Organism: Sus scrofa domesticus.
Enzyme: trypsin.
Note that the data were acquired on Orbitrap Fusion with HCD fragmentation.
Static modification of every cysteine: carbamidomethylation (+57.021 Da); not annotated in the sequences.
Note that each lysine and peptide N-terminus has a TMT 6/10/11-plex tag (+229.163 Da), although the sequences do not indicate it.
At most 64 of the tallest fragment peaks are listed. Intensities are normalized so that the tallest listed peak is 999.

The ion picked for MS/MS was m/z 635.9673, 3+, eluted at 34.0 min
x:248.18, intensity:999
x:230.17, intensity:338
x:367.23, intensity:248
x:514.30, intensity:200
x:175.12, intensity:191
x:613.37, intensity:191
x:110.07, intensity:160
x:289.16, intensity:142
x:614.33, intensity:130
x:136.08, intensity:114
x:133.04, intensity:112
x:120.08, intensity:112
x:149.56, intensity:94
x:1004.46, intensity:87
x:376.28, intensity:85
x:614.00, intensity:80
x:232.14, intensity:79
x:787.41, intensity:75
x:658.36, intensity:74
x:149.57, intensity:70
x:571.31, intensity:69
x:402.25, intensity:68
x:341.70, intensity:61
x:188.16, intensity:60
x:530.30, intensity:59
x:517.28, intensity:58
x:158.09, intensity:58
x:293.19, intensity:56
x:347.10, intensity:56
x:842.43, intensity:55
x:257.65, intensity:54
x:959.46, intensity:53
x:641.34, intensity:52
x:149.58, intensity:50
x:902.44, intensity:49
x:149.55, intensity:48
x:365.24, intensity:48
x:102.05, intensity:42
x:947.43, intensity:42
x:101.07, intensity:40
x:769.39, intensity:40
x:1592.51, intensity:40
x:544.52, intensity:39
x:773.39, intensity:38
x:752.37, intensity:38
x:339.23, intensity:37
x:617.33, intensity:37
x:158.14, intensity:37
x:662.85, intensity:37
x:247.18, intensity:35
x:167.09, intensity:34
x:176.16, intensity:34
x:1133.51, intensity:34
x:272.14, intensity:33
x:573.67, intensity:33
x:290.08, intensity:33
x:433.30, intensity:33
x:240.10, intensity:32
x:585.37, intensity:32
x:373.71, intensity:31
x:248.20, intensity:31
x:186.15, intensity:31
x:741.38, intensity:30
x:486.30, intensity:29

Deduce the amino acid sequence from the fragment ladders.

For the precursor at m/z 635.9673 in charge state 3+, the neutral mass is 1904.880 Da.

y ions in order from the C-terminus, measured from water plus a proton (19.018):
y1 175.12: +156.10 = R
y2 232.14: +57.02 = G
y3 289.16: +57.02 = G
y4 402.25: +113.09 = L/I
y5 530.30: +128.05 = Q
y6 658.36: +128.06 = Q
y7 787.41: +129.05 = E
y8 947.43: +160.02 = C(+57.02)
y9 1004.46: +57.03 = G
y10 1133.51: +129.05 = E
From the final y ion to the full peptide (MH+): 772.38 = residues left unassigned

b series from the N-terminal end, starting value H+ (1.007):
b1 367.23: +366.22 = H with the terminal +229.16
b2 514.30: +147.07 = F
b3 613.37: +99.07 = V
b4 773.39: +160.02 = C(+57.02)
b5 902.44: +129.05 = E
b6 959.46: +57.02 = G

It matches HFVCEGCEQQLGGR, which is 1904.882 Da by calculation. Note that the steps do not separate L from I.

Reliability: 0.99
Fragment assignments:
intact tag: 230.17
b1: 367.23
b2: 514.30
y1: 175.12
b3: 613.37
immonium H: 110.07
y3: 289.16
immonium C(cam): 133.04
immonium F: 120.08
y9: 1004.46
y2: 232.14
y7: 787.41
y6: 658.36
y4: 402.25
y5: 530.30
y1-NH3: 158.09
int. CEG: 347.10
b2++: 257.65
b6: 959.46
y6-NH3: 641.34
b5: 902.44
immonium E: 102.05
y8: 947.43
immonium Q: 101.07
y7-H2O: 769.39
b4: 773.39
a1: 339.23
y10: 1133.51
y3-NH3: 272.14
int. CE: 290.08
a3: 585.37
a2: 486.30